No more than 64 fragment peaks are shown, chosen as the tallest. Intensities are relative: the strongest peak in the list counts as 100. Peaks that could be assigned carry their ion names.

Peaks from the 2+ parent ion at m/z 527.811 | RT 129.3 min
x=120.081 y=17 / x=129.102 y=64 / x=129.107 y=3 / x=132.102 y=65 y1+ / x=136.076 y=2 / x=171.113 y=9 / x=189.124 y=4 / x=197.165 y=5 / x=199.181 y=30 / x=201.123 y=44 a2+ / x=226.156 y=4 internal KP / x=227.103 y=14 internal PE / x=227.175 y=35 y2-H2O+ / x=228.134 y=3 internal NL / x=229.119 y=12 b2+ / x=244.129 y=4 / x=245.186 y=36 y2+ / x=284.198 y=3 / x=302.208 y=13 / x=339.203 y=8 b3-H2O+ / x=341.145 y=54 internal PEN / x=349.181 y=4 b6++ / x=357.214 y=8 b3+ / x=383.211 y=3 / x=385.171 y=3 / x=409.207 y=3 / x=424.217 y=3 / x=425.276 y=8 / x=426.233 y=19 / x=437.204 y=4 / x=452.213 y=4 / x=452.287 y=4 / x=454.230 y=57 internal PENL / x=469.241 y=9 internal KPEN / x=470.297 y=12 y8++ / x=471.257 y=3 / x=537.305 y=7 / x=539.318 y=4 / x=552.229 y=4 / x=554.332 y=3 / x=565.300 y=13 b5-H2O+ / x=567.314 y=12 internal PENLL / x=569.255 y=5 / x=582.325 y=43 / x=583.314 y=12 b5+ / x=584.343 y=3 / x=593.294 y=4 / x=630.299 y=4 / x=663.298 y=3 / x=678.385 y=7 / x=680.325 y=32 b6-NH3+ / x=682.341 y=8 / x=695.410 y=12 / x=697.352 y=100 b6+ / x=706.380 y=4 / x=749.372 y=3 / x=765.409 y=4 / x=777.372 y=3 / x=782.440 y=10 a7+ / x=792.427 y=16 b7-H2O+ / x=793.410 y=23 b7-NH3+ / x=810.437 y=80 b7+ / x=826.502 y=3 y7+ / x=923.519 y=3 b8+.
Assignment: DLKPENLLL
Conf.: moderate
Also possible: DLKPENLLI, very weak
Observed mass: 1053.607 Da

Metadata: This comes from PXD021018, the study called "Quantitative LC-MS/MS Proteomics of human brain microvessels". The sample was prepared from Homo sapiens. Conditions of this sample: material: brain microvessels; extract: tryptic peptides (FASP). Proteolysis was carried out with trypsin. For these measurements the instrument was Q Exactive HF and fragmentation was done by HCD.